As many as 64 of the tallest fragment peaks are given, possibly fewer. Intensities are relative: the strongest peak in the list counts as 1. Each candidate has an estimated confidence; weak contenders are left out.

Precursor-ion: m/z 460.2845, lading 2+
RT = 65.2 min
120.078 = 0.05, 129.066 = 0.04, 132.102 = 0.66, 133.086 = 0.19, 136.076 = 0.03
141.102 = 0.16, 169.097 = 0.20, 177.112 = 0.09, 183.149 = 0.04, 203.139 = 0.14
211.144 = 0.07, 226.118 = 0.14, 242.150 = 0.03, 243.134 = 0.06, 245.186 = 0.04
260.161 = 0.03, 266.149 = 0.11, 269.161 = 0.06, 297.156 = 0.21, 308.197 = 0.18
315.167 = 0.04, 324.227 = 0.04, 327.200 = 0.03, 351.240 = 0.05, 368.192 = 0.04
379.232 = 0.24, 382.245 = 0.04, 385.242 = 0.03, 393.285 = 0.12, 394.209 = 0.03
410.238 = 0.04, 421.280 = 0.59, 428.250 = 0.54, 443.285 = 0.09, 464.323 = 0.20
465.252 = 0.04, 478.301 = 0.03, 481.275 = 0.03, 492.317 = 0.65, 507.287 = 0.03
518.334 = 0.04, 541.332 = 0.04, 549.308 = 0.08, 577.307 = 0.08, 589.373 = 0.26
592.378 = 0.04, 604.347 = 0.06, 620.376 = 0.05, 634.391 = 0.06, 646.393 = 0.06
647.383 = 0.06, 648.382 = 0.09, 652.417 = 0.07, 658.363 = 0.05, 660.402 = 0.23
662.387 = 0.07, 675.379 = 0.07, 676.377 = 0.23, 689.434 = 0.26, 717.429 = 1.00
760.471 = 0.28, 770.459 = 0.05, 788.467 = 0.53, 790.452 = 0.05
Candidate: APPLLPAGAL, probability 99%
Formula: C44H74N10O11
Backbone bonds with an ion: 8 of 9
Interpreted peaks:
- y1, 132.102
- y2, 203.139
- y3, 260.161
- y5, 428.250
- y6, 541.332
- b2, 169.097
- b3, 266.149
- b4, 379.232
- b5, 492.317
- b6, 589.373
- b7, 660.402
- b8, 717.429
- b9, 788.467
- y3-H2O, 242.150
- b9-H2O, 770.459
- a2, 141.102
- a4, 351.240
- a5, 464.323
- a8, 689.434
- a9, 760.471
- int AG, 129.066
- int PL-CO, 183.149
- int PL, 211.144
- int PAG, 226.118
- int PAGA, 297.156
- int PPL, 308.197
- int PLL, 324.227
- int PPLL, 421.280
- int PPLLP, 518.334

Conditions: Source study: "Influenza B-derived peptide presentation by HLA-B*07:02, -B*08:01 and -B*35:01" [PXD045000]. Sample organism: Homo sapiens. The experiment did not involve protease digestion of the sample. Tandem mass spectra were obtained on Q Exactive.